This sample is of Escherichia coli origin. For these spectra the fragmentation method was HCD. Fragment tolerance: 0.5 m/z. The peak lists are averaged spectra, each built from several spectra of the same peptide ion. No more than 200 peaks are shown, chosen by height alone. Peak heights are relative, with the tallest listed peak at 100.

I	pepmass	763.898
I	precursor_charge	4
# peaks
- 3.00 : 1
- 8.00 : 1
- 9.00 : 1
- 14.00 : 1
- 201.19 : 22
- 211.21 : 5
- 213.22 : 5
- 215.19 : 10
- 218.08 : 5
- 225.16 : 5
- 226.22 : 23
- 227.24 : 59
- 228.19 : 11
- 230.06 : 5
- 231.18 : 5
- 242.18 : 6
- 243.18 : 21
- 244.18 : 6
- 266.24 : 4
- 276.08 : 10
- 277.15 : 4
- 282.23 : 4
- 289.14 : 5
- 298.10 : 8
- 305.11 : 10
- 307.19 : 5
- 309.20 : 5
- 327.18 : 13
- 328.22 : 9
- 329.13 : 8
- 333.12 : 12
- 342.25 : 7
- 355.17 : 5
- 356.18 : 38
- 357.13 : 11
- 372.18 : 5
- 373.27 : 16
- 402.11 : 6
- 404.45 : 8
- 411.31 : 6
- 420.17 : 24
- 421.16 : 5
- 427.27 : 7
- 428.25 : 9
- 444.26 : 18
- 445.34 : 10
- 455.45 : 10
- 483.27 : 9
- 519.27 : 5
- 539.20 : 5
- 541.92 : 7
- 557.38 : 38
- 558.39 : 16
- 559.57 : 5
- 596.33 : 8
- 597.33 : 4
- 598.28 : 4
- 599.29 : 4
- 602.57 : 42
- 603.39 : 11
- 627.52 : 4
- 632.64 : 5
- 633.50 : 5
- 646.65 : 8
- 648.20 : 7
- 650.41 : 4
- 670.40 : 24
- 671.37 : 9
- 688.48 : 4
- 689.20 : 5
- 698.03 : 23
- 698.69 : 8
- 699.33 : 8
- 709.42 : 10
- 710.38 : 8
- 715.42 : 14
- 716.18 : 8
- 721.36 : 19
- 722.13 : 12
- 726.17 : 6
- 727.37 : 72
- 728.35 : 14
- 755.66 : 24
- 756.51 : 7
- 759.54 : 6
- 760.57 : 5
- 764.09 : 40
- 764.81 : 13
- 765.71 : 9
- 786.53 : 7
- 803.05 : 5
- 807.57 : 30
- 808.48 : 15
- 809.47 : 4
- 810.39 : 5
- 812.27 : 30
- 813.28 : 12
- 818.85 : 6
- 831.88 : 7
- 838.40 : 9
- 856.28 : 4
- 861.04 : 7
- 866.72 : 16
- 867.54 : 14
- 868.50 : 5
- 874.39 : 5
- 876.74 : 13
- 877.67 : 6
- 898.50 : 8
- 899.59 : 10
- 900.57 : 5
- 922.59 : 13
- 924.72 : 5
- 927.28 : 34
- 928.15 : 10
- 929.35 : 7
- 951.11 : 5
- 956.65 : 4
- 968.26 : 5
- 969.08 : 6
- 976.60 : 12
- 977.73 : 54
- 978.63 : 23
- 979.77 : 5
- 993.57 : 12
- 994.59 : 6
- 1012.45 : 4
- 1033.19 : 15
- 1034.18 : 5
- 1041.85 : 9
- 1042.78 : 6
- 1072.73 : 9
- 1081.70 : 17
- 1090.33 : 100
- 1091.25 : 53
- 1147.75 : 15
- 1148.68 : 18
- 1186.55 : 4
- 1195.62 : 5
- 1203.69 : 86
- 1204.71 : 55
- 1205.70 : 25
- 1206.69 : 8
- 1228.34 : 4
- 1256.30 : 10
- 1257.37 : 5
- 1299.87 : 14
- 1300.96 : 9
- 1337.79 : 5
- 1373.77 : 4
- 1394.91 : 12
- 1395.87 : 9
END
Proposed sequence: IL[Label:13C(6)]EVSGC[Carbamidomethyl]DPQTTELDGKPLADHLLAPTR - probable, 90%
Mods: a heavy SILAC label on L2 and carbamidomethylation on C7; Formula: C125[13C]6H216N36O45S; Bonds covered: 9 of 27; Source protein: Phosphoribosylformylglycinamidine cyclo-ligase (purM, P08178); Location: 200-227; Organism: Escherichia coli
Explained peaks: b2-H2O+ = 215.19, y2+ = 276.08, y3-NH3+ = 356.18, y3-NH3+ 13C = 357.13, y3+ = 373.27, y7++ = 404.45, y4-NH3+ = 427.27, y4+ = 444.26, y5+ = 557.38, y5+ 13C = 558.39, y11++ = 602.57, y6+ = 670.40, y6+ 13C = 671.37, y7+ = 807.57, y7+ 13C = 808.48, y8+ = 922.59, y9-NH3+ = 976.60, y9+ = 993.57, y9+ 13C = 994.59, y11+ = 1203.69, y11+ 13C = 1204.71